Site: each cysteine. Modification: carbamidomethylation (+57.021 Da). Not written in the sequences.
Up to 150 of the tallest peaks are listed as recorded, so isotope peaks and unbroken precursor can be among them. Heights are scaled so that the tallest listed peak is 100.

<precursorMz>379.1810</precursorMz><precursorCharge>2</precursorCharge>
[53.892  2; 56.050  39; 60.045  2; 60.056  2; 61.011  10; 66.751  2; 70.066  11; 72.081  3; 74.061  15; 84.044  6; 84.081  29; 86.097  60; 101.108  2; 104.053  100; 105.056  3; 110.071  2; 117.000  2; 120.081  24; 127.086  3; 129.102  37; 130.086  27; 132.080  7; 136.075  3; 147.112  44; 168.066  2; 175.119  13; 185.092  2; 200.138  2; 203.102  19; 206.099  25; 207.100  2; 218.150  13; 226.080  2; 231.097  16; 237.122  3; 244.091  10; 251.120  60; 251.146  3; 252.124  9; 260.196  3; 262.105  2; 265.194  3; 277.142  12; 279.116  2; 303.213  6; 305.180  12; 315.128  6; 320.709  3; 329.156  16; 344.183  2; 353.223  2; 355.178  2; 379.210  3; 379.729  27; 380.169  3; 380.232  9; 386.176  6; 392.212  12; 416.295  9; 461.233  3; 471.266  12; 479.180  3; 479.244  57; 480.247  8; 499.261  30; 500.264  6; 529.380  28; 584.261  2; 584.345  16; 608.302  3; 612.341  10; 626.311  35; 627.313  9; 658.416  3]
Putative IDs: {"MFSSSAK": 0.99}
Mods: none | Formula: C32H52N8O11S | Calculated mass: 756.3476 Da | Explained intensity: 50% | Cleavages seen: 6 of 6 | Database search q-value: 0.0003 | Organism: Mus musculus | Neutral mass: 756.347 Da | Order taken from the database: none
Peak annotations:
| m/z | ion |
|---|---|
| 147.112 | y1 +K |
| 218.150 | y2 +A |
| 305.180 | y3 +S |
| 392.212 | y4 +S |
| 479.244 | y5 +S |
| 626.311 | y6 +F |
| 279.116 | b2 +MF |
| 129.102 | y1-H2O |
| 130.086 | y1-NH3 |
| 200.138 | y2-H2O |
| 461.233 | y5-H2O |
| 608.302 | y6-H2O |
| 251.120 | a2 |
| 60.045 | imm S |
| 84.081 | imm K-NH3 |
| 101.108 | imm K |
| 104.053 | imm M |
| 120.081 | imm F |
| 105.056 | imm M 13C |
| 252.124 | a2 13C |
| 480.247 | y5 13C |
| 627.313 | y6 13C |

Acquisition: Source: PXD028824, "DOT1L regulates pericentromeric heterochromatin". The sample was taken from Mus musculus. Sample conditions: material: embryonic stem cells. The protein sample was treated with trypsin for digestion. The mass spectrometer used for acquisition was Q Exactive Plus.